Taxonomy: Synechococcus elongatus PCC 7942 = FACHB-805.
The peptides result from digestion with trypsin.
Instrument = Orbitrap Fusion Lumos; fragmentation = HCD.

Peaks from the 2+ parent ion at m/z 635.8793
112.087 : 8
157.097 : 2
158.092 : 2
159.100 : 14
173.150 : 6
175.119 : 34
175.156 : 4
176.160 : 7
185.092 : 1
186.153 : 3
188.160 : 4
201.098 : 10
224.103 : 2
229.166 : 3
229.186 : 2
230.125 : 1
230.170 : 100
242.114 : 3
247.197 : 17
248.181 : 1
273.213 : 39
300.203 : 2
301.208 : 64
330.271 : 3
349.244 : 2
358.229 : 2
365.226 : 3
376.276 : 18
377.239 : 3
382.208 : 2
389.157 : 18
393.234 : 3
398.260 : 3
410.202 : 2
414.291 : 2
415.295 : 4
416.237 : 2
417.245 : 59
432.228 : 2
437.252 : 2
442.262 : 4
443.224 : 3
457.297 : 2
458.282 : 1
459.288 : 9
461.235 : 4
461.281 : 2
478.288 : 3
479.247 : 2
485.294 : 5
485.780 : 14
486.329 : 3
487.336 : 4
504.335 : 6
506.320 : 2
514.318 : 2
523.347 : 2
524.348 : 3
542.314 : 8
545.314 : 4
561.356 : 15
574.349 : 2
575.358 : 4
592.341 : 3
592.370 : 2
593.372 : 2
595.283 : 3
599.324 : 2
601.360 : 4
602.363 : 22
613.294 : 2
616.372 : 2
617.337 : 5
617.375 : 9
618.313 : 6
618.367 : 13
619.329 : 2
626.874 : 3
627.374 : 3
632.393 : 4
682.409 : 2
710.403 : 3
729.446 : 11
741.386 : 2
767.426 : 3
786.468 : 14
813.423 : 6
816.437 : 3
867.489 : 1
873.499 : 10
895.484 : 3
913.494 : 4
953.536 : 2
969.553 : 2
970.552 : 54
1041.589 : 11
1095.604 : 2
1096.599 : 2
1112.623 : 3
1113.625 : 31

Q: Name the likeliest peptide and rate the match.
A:
1. (+229.16)-APSGPAGQK(+229.16) | very strong

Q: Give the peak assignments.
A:
ion	m/z
y1+	376.276
y2+	504.335
y3+	561.356
y4+	632.393
y5+	729.446
y5++	365.226
y6+	786.468
y7+	873.499
y7++	437.252
y8+	970.552
y8++	485.780
b1+	301.208
b2+	398.260
b3+	485.294
b4+	542.314
b6+	710.403
b7+	767.426
b8+	895.484
y2-H2O+	486.329
a1+	273.213
a3+	457.297
a4+	514.318
a6+	682.409
a8+	867.489
precursor-H2O++	626.874
int(PSG-H2O)	224.103
int(PSG)	242.114
int(PSGPA)	410.202
cleaved tag	230.170
precursor-H2O++ 13C	627.374

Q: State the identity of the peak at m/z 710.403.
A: It is b6+ at m/z 710.403: the first 6 residues (APSGPA), charge 1+.

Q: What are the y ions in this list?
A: y1, y2, y3, y4, y5, y6, y7 and y8.